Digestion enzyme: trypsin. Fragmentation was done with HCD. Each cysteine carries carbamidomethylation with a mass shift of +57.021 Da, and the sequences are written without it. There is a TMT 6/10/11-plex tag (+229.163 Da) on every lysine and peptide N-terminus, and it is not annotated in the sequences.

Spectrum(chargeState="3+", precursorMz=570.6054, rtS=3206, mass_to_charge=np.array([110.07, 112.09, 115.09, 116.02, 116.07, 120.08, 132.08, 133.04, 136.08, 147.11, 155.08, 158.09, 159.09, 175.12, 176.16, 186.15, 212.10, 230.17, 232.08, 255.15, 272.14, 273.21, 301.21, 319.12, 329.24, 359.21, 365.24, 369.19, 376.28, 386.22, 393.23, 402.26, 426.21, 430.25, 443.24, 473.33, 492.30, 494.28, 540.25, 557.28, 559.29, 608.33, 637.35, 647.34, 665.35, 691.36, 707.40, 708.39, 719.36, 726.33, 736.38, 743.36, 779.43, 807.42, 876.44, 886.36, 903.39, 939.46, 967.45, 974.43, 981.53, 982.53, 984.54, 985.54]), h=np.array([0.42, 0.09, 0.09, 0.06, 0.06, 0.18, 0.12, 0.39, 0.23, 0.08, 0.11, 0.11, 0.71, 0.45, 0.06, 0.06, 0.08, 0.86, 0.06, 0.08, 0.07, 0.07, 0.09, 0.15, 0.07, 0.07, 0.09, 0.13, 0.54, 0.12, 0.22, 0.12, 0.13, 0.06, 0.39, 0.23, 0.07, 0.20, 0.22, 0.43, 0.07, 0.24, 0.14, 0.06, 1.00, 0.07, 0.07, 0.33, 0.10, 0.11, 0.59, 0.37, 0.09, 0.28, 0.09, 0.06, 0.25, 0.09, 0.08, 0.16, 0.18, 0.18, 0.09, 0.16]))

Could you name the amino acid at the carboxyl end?
Arginine, written R.

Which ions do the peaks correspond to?
112.09 → imm(R-NH3)
133.04 → imm(C(cam))
136.08 → imm(Y)
155.08 → int GP
158.09 → y1-NH3
159.09 → imm(W)
175.12 → y1
212.10 → int PN
230.17 → whole tag
232.08 → int AC
272.14 → y2-NH3
365.24 → a1
369.19 → y3-NH3
386.22 → y3
393.23 → b1
426.21 → y4-NH3
443.24 → y4
494.28 → b2
540.25 → y5-NH3
557.28 → y5
608.33 → b3
637.35 → a4
647.34 → b4-H2O
665.35 → b4
708.39 → a5
719.36 → b5-NH3
726.33 → y6-NH3
736.38 → b5
743.36 → y6
779.43 → a6
807.42 → b6
886.36 → y7-NH3
903.39 → y7
939.46 → a7
967.45 → b7
974.43 → y8

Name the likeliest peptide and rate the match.
YTNGAACWNGPNR - 0.99